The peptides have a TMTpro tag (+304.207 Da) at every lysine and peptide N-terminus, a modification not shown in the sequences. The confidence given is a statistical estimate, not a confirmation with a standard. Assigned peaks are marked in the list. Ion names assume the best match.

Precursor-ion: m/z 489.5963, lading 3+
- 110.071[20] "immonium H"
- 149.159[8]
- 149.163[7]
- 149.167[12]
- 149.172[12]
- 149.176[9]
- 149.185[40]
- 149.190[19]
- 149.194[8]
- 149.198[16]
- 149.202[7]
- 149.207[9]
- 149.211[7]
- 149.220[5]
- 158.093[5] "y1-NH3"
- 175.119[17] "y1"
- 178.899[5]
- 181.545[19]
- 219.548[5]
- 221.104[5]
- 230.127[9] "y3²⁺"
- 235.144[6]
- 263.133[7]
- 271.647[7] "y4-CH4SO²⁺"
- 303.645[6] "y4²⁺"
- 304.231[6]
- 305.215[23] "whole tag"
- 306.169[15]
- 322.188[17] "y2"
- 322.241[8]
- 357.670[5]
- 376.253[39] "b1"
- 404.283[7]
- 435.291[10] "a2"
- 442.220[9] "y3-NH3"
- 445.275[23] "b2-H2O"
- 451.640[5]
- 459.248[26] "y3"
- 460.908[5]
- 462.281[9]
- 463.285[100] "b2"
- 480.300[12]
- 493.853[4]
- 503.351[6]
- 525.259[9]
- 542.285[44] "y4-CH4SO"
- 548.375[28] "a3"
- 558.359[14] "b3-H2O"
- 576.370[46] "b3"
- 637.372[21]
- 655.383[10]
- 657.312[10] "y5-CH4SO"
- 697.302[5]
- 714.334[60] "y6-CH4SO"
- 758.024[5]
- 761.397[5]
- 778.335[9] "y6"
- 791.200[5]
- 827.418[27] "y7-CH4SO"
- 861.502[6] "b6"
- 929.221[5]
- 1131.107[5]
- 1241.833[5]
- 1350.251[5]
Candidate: ASLLGDM(ox)HFR
Posterior probability: 99%
Mods: oxidation on M7
Theoretical neutral mass: 1465.7672 Da
Precursor mass error: -0.1 ppm
Backbone bonds with an ion: 8 of 9
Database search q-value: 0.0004
Species: Mus musculus
Stretches of unproven order: G5-D6

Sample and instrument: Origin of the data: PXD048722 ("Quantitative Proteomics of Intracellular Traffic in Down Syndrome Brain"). Sampled organism(s): Mus musculus. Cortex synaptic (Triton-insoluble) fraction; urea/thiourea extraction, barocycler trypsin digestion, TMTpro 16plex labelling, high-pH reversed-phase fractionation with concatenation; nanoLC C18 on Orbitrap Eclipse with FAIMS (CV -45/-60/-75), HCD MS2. Sample details: strain: Ts65Dn x B6C3F1 offspring; material: cerebral cortex synaptic fraction; extract: Triton-insoluble synaptic fraction. Cleavage enzyme: trypsin.